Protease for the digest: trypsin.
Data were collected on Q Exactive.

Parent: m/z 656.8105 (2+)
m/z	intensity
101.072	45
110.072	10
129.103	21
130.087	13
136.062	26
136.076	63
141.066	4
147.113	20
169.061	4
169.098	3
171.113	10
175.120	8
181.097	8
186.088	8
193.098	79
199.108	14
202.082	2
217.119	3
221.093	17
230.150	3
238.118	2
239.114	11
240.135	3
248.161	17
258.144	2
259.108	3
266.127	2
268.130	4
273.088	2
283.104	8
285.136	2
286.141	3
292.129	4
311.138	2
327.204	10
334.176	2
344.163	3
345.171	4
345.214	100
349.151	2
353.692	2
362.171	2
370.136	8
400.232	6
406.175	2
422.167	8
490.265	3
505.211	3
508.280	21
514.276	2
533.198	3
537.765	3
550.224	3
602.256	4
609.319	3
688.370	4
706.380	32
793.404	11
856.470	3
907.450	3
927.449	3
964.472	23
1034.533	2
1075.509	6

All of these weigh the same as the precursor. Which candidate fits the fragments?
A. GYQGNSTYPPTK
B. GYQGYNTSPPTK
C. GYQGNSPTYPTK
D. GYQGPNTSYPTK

It is C, GYQGNSPTYPTK.

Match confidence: secure
Annotation: y(3) = 345.21, a(2) = 193.10, imm. Y = 136.08, imm. Q = 101.07, y(6) = 706.38, y(9) = 964.47, y(4) = 508.28, y(1)-H2O = 129.10, y(1) = 147.11, b(2) = 221.09, y(2) = 248.16, internal PT = 199.11, y(1)-NH3 = 130.09, y(7) = 793.40, y(3)-H2O = 327.20, internal PT-CO = 171.11, internal PT-H2O = 181.10, internal QG = 186.09, y(10)-NH3 = 1075.51, y(6)-H2O = 688.37, internal SPT-H2O = 268.13, internal YQ = 292.13, internal PTY-H2O = 344.16, y(2)-H2O = 230.15, y(8) = 907.45, y(4)-H2O = 490.27, y(10)-H2O++ = 537.77, internal SPT = 286.14, y(5) = 609.32, internal PTY = 362.17, internal NS = 202.08, b(4) = 406.18, b(3) = 349.15, y(6)++ = 353.69